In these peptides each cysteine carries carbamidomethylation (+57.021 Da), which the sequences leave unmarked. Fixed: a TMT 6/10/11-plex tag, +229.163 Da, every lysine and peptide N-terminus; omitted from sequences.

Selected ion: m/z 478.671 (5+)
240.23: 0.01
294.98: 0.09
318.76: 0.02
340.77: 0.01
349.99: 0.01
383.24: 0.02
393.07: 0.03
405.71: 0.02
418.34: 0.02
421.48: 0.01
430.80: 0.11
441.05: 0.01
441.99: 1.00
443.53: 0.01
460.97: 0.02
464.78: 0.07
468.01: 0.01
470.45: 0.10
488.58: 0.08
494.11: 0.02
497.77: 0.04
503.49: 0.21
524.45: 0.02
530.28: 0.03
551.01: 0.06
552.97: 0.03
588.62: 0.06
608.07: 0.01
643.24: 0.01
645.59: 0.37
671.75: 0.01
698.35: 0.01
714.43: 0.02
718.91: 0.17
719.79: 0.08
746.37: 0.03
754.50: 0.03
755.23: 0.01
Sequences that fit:
1. LFAHHLVGANFAPAALFAHR 0.99
Modifications: only the fixed ones
Molecular formula: C111[13C]4H170N31[15N]O24
Monoisotopic mass: 2388.3170 Da
Neutral mass: 2388.319 Da
Stretches of unproven order: L1-H5, L6-V7, P13-L16, F17-R20
Interpreted peaks: b5 2+ 418.34, b10 3+ 430.80, y8 2+ 441.99, b12 3+ 503.49, b7 2+ 524.45, y4 530.28, y10 2+ 551.01, b8 2+ 552.97, b9 2+ 588.62, b10 2+ 645.59, b11 2+ 718.91, b12 2+ 754.50

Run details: Sample source (organism): Paratrimastix pyriformis. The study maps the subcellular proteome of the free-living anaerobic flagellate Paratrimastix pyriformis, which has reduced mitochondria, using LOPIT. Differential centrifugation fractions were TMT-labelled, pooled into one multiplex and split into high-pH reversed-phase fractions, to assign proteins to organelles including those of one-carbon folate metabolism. Experimental condition: material: cells; tmt channels: differential centrifugation subcellular fractions (LOPIT). Digestion enzyme: trypsin. Mass spectrometer Orbitrap Fusion, fragmentation CID. Low-resolution MS/MS; allow 0.5 m/z on fragment masses.